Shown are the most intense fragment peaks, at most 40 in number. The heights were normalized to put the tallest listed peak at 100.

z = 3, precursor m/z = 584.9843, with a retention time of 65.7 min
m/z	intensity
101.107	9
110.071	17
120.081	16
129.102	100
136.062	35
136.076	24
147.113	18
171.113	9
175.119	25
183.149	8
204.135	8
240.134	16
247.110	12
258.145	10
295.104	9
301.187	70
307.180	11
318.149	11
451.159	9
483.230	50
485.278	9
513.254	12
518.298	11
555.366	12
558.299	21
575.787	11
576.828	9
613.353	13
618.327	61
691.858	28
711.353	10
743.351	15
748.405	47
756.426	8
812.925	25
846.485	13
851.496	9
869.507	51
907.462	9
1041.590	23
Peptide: KELFPIPEADQPGRR, likely; KEIFPIPEADQPGRR, unlikely
Measured neutral mass: 1751.931 Da
Fragment annotation for the leading candidate: a1 = 101.107 | Imm-F = 120.081 | y1 = 175.119 | b2-H2O = 240.134 | b2 = 258.145 | y5++ = 307.180 | y9++ = 513.254 | b4 = 518.298 | y5 = 613.353 | y11++ = 618.327 | y12++ = 691.858 | y6-NH3 = 711.353 | y13++ = 748.405 | y14++ = 812.925
Probably mixed in: KGALDIASLPGK, charge 2, m/z 585.35; its peaks: y1 = 147.113 | y2 = 204.135 | y3 = 301.187 | b8 = 756.426 | b9 = 869.507 | y11 = 1041.590

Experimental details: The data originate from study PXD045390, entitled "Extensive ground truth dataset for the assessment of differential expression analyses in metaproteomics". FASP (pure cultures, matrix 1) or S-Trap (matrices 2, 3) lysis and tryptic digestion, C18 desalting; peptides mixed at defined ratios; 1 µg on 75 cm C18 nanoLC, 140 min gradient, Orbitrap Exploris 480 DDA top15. The proteins were cleaved with trypsin. Setup: Orbitrap Exploris 480, HCD.